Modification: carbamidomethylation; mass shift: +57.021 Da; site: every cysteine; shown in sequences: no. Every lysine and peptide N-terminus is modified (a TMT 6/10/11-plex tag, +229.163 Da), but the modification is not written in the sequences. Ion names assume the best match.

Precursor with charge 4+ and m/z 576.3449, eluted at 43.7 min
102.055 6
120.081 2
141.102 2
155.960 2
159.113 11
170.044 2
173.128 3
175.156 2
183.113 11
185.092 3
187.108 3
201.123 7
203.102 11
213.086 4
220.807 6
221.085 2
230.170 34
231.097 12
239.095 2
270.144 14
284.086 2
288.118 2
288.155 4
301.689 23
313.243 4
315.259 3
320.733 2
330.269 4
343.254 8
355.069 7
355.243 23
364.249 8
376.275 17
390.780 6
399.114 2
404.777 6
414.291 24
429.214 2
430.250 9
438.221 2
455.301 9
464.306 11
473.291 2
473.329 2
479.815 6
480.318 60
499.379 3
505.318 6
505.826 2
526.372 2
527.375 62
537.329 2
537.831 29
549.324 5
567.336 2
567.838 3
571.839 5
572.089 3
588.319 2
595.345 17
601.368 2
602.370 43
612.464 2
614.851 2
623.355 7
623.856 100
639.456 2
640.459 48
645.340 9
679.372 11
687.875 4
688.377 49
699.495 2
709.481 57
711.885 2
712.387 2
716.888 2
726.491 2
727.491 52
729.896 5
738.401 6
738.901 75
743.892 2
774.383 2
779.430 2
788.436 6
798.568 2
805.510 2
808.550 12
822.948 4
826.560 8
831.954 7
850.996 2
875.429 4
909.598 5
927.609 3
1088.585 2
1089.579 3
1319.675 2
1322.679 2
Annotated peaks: y1 376.275; y2 505.318; y3 602.370; y3^2+ 301.689; y4^2+ 480.318; y5^2+ 537.831; y6^2+ 595.345; y7^2+ 623.856; y8^2+ 688.377; y9^2+ 738.901; y10^2+ 788.436; y11^2+ 831.954; b1 343.254; b2 414.291; b3 527.375; b4 640.459; b5 727.491; b6 826.560; b7 927.609; b12^2+ 850.996; y7-H2O^2+ 614.851; y8-H2O^2+ 679.372; y9-H2O^2+ 729.896; y10-H2O^2+ 779.430; y11-H2O^2+ 822.948; b5-H2O 709.481; b6-H2O 808.550; b7-H2O 909.598; a1 315.259; a3 499.379; a4 612.464; a5 699.495; a6 798.568; parent-H2O^4+ 571.839; parent-NH3^4+ 572.089; int. SV-CO 159.113; int. LS-CO 173.128; int. LS-H2O 183.113; int. SV 187.108; int. LS 201.123; int. TE-CO 203.102; int. TE-H2O 213.086; int. TE 231.097; int. SVT-H2O 270.144; int. TEG 288.118; int. SVT 288.155; int. DK 473.291; int. DDK 588.319; int. GDDK 645.340; imm E 102.055; intact tag 230.170
Hits:
  IALLSVTEGDDKPEK (firm)
Mods: only the fixed ones; Elemental formula: C94[13C]12H179N20[15N]3O32; Precursor error: +4.5 ppm; Explained intensity: 83%; Bonds covered: 14 of 14; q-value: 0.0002; Source protein: Hydrogenase accessory protein HypB (hypB, A0A6P1ZDI0); Observed mass: 2301.350 Da

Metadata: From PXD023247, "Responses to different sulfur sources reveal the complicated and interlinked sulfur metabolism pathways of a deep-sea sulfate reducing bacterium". Sample species: Oceanidesulfovibrio marinus. Enzyme: trypsin. The instrument in this experiment was Q Exactive Plus; ions were fragmented by HCD.